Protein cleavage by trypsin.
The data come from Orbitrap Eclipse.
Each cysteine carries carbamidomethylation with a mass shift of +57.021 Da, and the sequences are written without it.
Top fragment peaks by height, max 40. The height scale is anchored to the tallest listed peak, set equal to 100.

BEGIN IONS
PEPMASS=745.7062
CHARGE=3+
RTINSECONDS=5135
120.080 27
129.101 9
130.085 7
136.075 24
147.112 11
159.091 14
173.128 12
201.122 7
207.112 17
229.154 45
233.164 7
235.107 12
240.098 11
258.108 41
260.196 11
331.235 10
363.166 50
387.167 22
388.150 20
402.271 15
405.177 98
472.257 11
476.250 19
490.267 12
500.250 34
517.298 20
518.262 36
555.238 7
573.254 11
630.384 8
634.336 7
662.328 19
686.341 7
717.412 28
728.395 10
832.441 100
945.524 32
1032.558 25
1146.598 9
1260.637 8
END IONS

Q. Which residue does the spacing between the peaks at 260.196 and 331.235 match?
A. The separation is 71.039, consistent with alanine (A) at residue mass 71.037.

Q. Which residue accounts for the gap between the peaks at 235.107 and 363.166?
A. Between the peaks lies a gap of 128.059, matching glutamine (Q), for which the residue mass is 128.059.

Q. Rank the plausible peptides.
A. YAQLWGQQNNSIDSIDAAIK
Estimated confidence: 99%

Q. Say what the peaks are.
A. 129.101 [y(1)-H2O]; 130.085 [y(1)-NH3]; 136.075 [imm Y]; 147.112 [y(1)]; 159.091 [imm W]; 173.128 [internal-SI-CO]; 201.122 [internal-SI]; 207.112 [a(2)]; 235.107 [b(2)]; 258.108 [internal-DAA]; 260.196 [y(2)]; 331.235 [y(3)]; 363.166 [b(3)]; 402.271 [y(4)]; 476.250 [b(4)]; 517.298 [y(5)]; 630.384 [y(6)]; 634.336 [a(5)]; 662.328 [b(5)]; 686.341 [y(13)-NH3 2+]; 717.412 [y(7)]; 832.441 [y(8)]; 945.524 [y(9)]; 1032.558 [y(10)]; 1146.598 [y(11)]; 1260.637 [y(12)]

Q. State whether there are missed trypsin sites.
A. Count: 0.